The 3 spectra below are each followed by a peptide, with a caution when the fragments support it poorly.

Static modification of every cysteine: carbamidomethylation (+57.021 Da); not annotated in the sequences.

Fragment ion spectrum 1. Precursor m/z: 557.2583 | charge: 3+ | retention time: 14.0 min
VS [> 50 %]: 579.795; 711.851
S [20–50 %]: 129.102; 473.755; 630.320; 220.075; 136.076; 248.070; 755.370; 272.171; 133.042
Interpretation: CSYTPDQGSTRIER
Match probability: 90%
Could also be: none
Cleavages seen: 5 of 13 | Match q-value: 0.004 | Stretches of unproven order: P5-D6, Q7-R14
Ions assigned:
mz,ion
473.755,y8(2+)
579.795,y10(2+)
630.320,y11(2+)
711.851,y12(2+)
755.370,y13(2+)
248.070,b2
133.042,a1
220.075,a2
136.076,imm Y

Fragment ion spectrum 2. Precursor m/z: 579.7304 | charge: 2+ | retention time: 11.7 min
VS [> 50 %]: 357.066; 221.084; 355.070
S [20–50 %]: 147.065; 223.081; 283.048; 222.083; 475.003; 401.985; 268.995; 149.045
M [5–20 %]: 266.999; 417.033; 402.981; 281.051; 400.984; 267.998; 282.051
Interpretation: none found

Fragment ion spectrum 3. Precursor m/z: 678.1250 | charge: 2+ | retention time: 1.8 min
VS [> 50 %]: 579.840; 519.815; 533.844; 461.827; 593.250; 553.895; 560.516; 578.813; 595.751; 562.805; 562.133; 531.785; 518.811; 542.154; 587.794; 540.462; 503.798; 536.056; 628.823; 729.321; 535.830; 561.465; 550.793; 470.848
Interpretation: not identified

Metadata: Metaproteomic analysis of biological traces recovered from historical garments to identify proteins from humans, microbes and other organisms. Thirteen textile samples were analysed. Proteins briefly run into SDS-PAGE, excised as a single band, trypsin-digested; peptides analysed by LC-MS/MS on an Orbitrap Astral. Conditions of this sample: material: biological traces on historical clothing; extract: SDS-PAGE single band, trypsin digest. Enzyme used for proteolysis: trypsin. Analysis was carried out on Orbitrap Astral.